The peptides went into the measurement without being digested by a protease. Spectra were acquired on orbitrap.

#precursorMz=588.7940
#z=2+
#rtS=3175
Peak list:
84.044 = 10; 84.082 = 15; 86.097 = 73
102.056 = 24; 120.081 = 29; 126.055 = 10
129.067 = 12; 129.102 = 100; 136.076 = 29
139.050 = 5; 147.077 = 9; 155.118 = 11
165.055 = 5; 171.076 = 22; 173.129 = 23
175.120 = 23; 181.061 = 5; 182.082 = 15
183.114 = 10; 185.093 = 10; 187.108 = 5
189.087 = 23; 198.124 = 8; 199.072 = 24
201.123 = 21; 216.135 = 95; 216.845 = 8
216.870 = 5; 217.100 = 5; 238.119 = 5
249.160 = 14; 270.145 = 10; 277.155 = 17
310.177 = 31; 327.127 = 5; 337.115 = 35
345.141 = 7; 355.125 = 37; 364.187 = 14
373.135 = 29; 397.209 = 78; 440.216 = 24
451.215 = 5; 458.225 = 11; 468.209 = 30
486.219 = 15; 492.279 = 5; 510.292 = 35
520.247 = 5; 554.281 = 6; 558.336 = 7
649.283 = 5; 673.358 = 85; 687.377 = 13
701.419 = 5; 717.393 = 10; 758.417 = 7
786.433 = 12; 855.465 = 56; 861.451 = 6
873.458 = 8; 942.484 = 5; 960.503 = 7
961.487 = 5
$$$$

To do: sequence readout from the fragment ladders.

The neutral mass calculated from the precursor m/z 588.7940 and charge 2+ is 1175.573 Da.

The y series is read from the C-terminus and starts from water plus a proton (19.018):
y1 182.082: +163.064 = Y
y2 310.177: +128.095 = K
y3 397.209: +87.032 = S
y4 510.292: +113.083 = L/I
y5 673.358: +163.066 = Y
y6 786.433: +113.075 = L/I
y8 960.503: +174.070 = tentatively S + S
Remainder from the last y ion to MH+: 216.08 = a gap that could be C + L/I, or D + T, or E + S

Putting the steps together: [gap 216.08][gap 174.070]LYLSKY. This is not a full sequence. Any L could be I.

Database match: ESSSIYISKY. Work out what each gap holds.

- ES: calculated 216.075, observed 216.08
- SS: calculated 174.064, observed 174.070
The peptide's calculated mass is 1175.571 Da.

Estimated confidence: 99%
Marked peaks:
| m/z | ion |
|---|---|
| 84.044 | Imm-E-H2O |
| 84.082 | Imm-K-NH3 |
| 86.097 | Imm-L/I |
| 102.056 | a1 |
| 136.076 | Imm-Y |
| 173.129 | int SI-CO |
| 182.082 | y1 |
| 183.114 | int SI-H2O |
| 189.087 | a2 |
| 198.124 | int SK-H2O |
| 199.072 | b2-H2O |
| 201.123 | int SI |
| 216.135 | int SK |
| 249.160 | int IY-CO |
| 277.155 | int IY |
| 310.177 | y2 |
| 364.187 | int SIY |
| 373.135 | b4-H2O |
| 397.209 | y3 |
| 486.219 | b5-H2O |
| 492.279 | y4-H2O |
| 510.292 | y4 |
| 649.283 | b6-H2O |
| 673.358 | y5 |
| 786.433 | y6 |
| 855.465 | y7-H2O |
| 942.484 | y8-H2O |
| 960.503 | y8 |